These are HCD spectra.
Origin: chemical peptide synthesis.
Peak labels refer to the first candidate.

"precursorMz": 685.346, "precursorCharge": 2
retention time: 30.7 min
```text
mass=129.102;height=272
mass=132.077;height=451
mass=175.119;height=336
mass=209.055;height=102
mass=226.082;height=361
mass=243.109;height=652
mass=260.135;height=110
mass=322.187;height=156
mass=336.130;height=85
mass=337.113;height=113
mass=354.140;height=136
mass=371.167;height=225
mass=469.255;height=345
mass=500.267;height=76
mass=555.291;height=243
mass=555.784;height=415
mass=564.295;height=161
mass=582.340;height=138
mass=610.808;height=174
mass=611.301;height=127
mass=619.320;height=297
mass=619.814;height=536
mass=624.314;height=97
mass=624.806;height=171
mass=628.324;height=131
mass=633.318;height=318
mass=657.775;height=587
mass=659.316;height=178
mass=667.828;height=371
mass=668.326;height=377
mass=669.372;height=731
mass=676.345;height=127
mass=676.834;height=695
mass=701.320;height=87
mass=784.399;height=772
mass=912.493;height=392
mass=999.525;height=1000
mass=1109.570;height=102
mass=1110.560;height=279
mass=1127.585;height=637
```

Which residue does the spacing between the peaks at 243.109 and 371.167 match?
Delta = 128.058; match: glutamine (Q) (residue mass 128.059).

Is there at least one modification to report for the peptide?
None.

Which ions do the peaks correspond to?
175.119	y1
322.187	y2
469.255	y3
582.340	y4
669.372	y5
784.399	y6
912.493	y7
999.525	y8
500.267	y8++
1127.585	y9
564.295	y9++
628.324	y10++
243.109	b2
371.167	b3
701.320	b6
1109.570	y9-H2O
1110.560	y9-NH3
555.291	y9-H2O++
555.784	y9-NH3++
619.320	y10-H2O++
619.814	y10-NH3++
226.082	b2-NH3
354.140	b3-NH3
676.345	precursor-H2O++
676.834	precursor-NH3++

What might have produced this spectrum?
NQQSKDSIFFR
Confidence in the match: 99%

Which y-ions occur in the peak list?
y1, y2, y3, y4, y5, y6, y7, y8, y9 and y10.

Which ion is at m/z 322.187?
m/z 322.187: y2, the last 2 residues (FR), charge 1+.

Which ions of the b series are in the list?
b2, b3 and b6.

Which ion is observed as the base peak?
At m/z 999.525 the ion is y8, which denotes the last 8 residues (SKDSIFFR), charge 1+.